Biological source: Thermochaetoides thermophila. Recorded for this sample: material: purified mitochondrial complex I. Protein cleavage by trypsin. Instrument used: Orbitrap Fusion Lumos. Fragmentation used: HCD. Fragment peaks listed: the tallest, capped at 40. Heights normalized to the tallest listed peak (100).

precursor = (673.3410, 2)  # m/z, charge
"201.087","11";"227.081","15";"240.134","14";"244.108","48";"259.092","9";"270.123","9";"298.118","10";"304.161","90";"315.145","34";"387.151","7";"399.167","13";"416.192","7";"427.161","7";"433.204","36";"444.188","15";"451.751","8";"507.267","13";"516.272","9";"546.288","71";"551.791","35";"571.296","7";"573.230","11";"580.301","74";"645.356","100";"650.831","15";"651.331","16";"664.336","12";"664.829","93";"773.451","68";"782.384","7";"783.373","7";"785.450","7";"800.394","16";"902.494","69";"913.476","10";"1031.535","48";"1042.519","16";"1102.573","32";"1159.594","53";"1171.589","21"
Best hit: WGAEEKVIEER (prob. 99%)
Modified residues: none | Calculated monoisotopic mass: 1344.6674 Da | Precursor mass error: +0.1 ppm | Intensity explained: 89% | Cleavages seen: 9 of 10 | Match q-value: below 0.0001 | Protein match: Uncharacterized protein (CTHT_0014760, G0S1T6) | Neutral mass: 1344.667 Da | Order not shown by the fragments: E10-R11
Peak identities: 201.087 int AE; 244.108 b2; 259.092 int EE; 304.161 y2; 315.145 b3; 387.151 int GAEE; 416.192 a4; 433.204 y3; 444.188 b4; 451.751 y7²⁺; 507.267 y8-H2O²⁺; 516.272 y8²⁺; 546.288 y4; 551.791 y9²⁺; 571.296 y10-H2O²⁺; 573.230 b5; 580.301 y10²⁺; 645.356 y5; 664.336 prec-H2O²⁺; 664.829 prec-NH3²⁺; 773.451 y6; 782.384 b7-H2O; 783.373 b7-NH3; 800.394 b7; 902.494 y7; 913.476 b8; 1031.535 y8; 1042.519 b9; 1102.573 y9; 1159.594 y10